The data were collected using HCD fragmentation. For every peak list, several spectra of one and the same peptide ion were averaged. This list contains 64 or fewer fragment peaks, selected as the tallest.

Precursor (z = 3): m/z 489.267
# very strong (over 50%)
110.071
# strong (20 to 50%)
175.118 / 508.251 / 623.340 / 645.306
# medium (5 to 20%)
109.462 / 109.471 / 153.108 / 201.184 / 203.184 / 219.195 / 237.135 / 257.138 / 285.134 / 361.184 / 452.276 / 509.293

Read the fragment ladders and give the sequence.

The precursor's neutral mass is 1464.779 Da, given m/z 489.267 and charge 3+.

y ladder from the C-terminus, baseline water + proton = 19.018:
y1 175.118: +156.100 = R
y 361.184: +186.066 = a mass that would fit W, or A + D, or E + G
y 508.251: +147.067 = F
y 645.306: +137.055 = H
Delta mass, final y ion to intact peptide (MH+): 820.48 = unidentified residues

b series | from N-terminus | start H+ (1.007):
b1 452.276: +451.269 = F with the terminal +304.21
b2 509.293: +57.017 = G
b3 623.340: +114.047 = N

The complement of y 645.306 lies 198.15 from b 623.340: maybe V + V

Reading, N- to C-terminus: [iTRAQ8plex]-FGN[gap 198.15]HF[gap 186.066]R (unresolved stretches are given as masses).

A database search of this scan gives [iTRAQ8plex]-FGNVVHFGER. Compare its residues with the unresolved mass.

Gap 198.15 -> VV (198.137)
Gap 186.066 -> GE (186.064)
Its calculated mass is 1464.778 Da, and the precursor gives 1464.779.

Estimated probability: 99%
Interpreted peaks:
* 110.07 = Imm-H
* 175.12 = y1
* 237.14 = VH internal
* 257.14 = HF-CO internal
* 285.13 = HF internal
* 361.18 = y3
* 452.28 = b1
* 508.25 = y4
* 509.29 = b2
* 623.34 = b3
* 645.31 = y5